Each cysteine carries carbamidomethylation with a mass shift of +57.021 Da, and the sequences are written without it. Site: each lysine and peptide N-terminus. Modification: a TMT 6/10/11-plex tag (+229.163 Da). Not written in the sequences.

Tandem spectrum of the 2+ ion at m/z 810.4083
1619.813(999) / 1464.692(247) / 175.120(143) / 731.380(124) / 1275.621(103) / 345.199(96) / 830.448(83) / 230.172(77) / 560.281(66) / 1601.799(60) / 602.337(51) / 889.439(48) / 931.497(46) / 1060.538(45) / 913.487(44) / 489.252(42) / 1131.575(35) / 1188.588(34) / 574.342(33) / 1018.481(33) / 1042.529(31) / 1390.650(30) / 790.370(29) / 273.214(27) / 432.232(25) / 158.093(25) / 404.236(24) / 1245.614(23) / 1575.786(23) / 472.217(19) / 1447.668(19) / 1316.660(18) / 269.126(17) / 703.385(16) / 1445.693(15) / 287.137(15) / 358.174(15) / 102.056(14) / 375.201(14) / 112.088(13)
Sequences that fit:
1. DSGLEVTEANAER (99%)
Modifications: only the fixed ones; Calculated mass: 1618.8001 Da; Error: +1.2 ppm; Share of listed intensity explained: 85%; Neutral mass: 1618.802 Da; Order not fixed by the main ion series: none
Ions assigned: 102.056 -> imm E; 112.088 -> imm R-NH3; 158.093 -> y1-NH3; 175.120 -> y1; 230.172 -> tag ion; 287.137 -> y2-NH3; 345.199 -> b1; 358.174 -> y3-NH3; 375.201 -> y3; 404.236 -> a2; 432.232 -> b2; 472.217 -> y4-NH3; 489.252 -> b3; 560.281 -> y5; 574.342 -> a4; 602.337 -> b4; 703.385 -> a5; 731.380 -> b5; 790.370 -> y7; 830.448 -> b6; 889.439 -> y8; 913.487 -> b7-H2O; 931.497 -> b7; 1018.481 -> y9; 1042.529 -> b8-H2O; 1060.538 -> b8; 1131.575 -> b9; 1188.588 -> y11; 1245.614 -> b10; 1275.621 -> y12; 1316.660 -> b11; 1445.693 -> b12; 1619.813 -> prec

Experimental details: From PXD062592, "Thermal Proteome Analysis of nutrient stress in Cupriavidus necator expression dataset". organism=Cupriavidus necator H16. Experimental condition: strain: H16; material: cells. The protease here was trypsin. Data were collected on Q Exactive. These are deconvoluted peaks, so an ion of higher charge, the precursor included, can appear at its 1+ m/z.